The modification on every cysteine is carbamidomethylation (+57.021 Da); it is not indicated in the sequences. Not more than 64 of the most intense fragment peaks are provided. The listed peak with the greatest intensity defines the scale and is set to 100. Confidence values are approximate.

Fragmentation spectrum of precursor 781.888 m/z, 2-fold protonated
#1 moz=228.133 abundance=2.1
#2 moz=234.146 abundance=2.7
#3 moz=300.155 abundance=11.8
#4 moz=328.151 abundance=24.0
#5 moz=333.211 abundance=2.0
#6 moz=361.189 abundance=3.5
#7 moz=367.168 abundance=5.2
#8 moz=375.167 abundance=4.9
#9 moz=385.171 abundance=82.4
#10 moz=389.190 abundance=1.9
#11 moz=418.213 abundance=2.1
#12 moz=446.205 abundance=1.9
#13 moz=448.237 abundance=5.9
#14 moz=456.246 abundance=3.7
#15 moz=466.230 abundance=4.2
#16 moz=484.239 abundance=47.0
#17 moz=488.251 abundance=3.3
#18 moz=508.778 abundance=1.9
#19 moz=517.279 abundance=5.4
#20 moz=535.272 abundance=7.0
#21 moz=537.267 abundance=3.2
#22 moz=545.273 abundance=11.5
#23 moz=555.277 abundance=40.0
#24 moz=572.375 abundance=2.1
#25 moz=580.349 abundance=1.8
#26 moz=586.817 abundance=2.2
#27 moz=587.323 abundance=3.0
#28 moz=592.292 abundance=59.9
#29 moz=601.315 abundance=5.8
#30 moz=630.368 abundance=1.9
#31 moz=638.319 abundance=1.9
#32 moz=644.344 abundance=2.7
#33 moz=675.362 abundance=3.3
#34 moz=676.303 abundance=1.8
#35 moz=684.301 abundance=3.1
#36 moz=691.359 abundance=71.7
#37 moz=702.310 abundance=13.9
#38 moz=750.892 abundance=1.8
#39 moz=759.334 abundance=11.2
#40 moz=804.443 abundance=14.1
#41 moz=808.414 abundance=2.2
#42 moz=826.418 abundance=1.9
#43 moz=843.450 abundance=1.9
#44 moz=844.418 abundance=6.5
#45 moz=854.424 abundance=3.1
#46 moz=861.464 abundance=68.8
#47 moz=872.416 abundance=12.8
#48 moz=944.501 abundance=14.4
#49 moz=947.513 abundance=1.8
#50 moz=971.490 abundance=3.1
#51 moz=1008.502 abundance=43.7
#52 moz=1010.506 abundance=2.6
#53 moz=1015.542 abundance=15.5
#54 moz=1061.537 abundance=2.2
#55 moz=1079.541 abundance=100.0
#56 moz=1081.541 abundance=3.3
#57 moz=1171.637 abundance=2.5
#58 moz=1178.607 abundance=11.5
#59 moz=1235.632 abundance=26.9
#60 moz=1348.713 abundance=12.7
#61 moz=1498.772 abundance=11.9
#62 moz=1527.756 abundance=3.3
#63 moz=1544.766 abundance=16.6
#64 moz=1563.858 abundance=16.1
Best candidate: [Formyl]-ADIGVAM[Oxidation]GIVGSDVSK, 0.90
Mods: formylation on the N-terminus and oxidation on M7
Formula: C65H111N17O25S
Share of listed intensity explained: 86%
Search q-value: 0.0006
Source protein: Sodium/potassium-transporting ATPase subunit alpha-1 (Atp1a1, Q8VDN2)
Residues: 728-743
Organism: Mus musculus
Observed mass: 1561.761 Da
Residues the ladder does not order: A1-D2, S15-K16
Annotation:
228.13  int GVA
234.15  y2
300.16  a3
328.15  b3
333.21  y3
375.17  int GVAM[Oxidation]
385.17  b4
448.24  y4
456.25  a5
466.23  b5-H2O
484.24  b5
535.27  y5
537.27  b6-H2O
555.28  b6
592.29  y6
684.30  b7-H2O
691.36  y7
702.31  b7
759.33  b8
804.44  y8
808.41  b9-CH4SO
843.45  y9-H2O
844.42  a9
861.46  y9
872.42  b9
944.50  y10-CH4SO
971.49  b10
1008.50  y10
1010.51  b11-H2O
1015.54  y11-CH4SO
1061.54  y11-H2O
1079.54  y11
1171.64  y13-CH4SO
1178.61  y12
1235.63  y13
1348.71  y14

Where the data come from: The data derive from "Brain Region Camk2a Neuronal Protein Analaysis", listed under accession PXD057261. Derived from Mus musculus. Brain tissue sonicated in urea/SDS lysis buffer, lipid and nucleic acid removal, pre-clearing, enrichment of azide-labelled proteins on DBCO agarose beads, digestion, desalting; nanoElute C18 25 cm, 32 min gradient, timsTOF Pro DDA-PASEF. Enzyme: trypsin. Acquisition was done on timsTOF Pro.